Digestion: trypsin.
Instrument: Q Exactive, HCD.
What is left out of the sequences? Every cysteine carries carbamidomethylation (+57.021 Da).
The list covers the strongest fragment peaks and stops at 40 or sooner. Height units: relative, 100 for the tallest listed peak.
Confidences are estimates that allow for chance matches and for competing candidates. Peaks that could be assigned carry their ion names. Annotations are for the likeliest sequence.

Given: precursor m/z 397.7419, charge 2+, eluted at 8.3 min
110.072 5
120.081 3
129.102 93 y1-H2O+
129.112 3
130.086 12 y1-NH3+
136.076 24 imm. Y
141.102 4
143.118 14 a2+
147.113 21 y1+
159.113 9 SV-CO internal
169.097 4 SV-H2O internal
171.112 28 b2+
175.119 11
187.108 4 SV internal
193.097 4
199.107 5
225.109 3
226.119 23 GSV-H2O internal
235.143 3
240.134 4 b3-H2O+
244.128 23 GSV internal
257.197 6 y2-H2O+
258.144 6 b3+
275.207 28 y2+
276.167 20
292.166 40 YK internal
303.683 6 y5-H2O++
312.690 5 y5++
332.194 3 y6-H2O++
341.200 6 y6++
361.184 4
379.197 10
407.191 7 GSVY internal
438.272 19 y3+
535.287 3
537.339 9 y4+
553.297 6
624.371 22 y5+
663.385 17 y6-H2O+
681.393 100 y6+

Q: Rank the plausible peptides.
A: IGSVYKK (0.99)

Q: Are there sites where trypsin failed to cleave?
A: 1 skipped, after K6.

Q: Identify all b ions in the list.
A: b2 and b3.

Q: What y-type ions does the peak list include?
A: y1, y2, y3, y4, y5 and y6.

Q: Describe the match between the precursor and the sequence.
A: A theoretical m/z of 397.7422 puts the error at -0.7 ppm.